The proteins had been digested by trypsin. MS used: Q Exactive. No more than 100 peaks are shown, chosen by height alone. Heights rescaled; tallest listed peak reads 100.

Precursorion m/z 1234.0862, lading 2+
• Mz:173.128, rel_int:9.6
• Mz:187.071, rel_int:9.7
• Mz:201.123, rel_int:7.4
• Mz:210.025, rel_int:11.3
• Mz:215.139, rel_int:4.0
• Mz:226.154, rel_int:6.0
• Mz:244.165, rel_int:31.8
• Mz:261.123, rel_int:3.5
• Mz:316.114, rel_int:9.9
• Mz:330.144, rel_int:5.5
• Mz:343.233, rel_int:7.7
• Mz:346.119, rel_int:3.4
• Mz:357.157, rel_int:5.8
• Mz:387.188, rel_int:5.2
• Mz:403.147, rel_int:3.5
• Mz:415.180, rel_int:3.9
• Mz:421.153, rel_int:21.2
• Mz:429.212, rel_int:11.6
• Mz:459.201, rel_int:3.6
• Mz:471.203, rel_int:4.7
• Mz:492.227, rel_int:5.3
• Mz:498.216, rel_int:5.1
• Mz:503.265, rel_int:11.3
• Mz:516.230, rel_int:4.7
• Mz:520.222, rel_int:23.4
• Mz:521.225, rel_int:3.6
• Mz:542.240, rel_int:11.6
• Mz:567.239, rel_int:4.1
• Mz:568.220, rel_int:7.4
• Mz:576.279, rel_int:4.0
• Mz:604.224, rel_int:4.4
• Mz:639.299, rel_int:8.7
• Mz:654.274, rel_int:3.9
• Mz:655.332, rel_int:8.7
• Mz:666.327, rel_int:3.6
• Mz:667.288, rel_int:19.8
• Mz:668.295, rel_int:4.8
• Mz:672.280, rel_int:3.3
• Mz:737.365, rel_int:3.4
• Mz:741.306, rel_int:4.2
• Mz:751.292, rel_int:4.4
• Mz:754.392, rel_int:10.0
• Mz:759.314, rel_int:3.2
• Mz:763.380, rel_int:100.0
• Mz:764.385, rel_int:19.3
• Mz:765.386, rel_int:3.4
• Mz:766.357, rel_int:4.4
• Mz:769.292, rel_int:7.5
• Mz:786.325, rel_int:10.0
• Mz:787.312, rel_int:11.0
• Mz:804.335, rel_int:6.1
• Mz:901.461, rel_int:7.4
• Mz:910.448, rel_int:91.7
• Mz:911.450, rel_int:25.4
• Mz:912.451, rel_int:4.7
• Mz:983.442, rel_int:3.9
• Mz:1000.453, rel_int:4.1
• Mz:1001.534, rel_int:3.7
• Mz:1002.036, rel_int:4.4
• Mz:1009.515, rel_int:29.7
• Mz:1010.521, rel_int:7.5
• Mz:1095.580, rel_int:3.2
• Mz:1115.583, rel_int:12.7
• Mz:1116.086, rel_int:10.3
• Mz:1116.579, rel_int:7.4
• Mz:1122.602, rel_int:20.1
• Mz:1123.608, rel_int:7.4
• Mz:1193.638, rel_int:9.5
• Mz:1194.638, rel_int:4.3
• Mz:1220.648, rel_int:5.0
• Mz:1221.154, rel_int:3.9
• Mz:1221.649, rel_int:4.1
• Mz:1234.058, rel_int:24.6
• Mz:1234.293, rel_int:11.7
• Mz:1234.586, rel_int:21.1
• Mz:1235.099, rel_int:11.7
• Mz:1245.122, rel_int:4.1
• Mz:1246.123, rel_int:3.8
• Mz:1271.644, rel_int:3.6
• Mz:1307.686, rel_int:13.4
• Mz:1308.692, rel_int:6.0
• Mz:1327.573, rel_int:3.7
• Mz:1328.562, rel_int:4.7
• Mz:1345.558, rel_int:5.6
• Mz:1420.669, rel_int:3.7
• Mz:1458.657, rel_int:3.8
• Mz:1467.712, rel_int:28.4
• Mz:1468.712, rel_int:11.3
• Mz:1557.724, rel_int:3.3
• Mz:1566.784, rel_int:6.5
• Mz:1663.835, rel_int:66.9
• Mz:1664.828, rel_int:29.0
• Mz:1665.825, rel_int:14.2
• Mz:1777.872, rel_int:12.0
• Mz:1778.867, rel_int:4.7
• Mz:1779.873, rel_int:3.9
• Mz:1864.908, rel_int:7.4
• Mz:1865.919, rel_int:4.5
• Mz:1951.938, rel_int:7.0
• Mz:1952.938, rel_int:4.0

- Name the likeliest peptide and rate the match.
  #1 TVGEESSNPVC(+57.02)NALVFPYC(+57.02)VPK, 99%

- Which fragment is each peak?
  173.128 a2, 187.071 internal GE, 201.123 b2, 226.154 y2-H2O, 244.165 y2, 261.123 internal PY, 316.114 internal GEE, 343.233 y3, 346.119 internal C(+57.02)NA, 357.157 internal PVC(+57.02), 387.188 b4, 403.147 internal GEES, 415.180 internal VGEE, 421.153 internal PYC(+57.02), 459.201 internal C(+57.02)NAL, 471.203 internal NPVC(+57.02), 498.216 b5-H2O, 503.265 y4, 516.230 b5, 520.222 internal PYC(+57.02)V, 521.225 internal PYC(+57.02)V isotope, 542.240 internal PVC(+57.02)NA, 568.220 internal FPYC(+57.02), 666.327 y5, 672.280 b7-H2O, 763.380 y6, 764.385 y6 isotope, 765.386 y6 2nd isotope, 786.325 b8-H2O, 787.312 b8-NH3, 804.335 b8, 910.448 y7, 911.450 y7 isotope, 912.451 y7 2nd isotope, 983.442 b10-NH3, 1000.453 b10, 1009.515 y8, 1010.521 y8 isotope, 1122.602 y9, 1123.608 y9 isotope, 1193.638 y10, 1194.638 y10 isotope, 1307.686 y11, 1308.692 y11 isotope, 1345.558 b13, 1458.657 b14, 1467.712 y12, 1468.712 y12 isotope, 1557.724 b15, 1566.784 y13, 1663.835 y14, 1664.828 y14 isotope, 1665.825 y14 2nd isotope, 1777.872 y15, 1778.867 y15 isotope, 1779.873 y15 2nd isotope, 1864.908 y16, 1865.919 y16 isotope, 1951.938 y17, 1952.938 y17 isotope

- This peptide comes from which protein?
  Uncharacterized protein (C3747_33g76, A0A2V2X350, Trypanosoma cruzi), residues 136 to 157 (not unique: other genes encoding it, 2).

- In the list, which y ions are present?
  y2, y3, y4, y5, y6, y7, y8, y9, y10, y11, y12, y13, y14, y15, y16 and y17.

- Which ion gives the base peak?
  The peak at m/z 763.380 belongs to y6, i.e. the last 6 residues (PYCVPK), charge 1+.

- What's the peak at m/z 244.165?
  m/z 244.165 corresponds to y2, i.e. the last 2 residues (PK), charge 1+.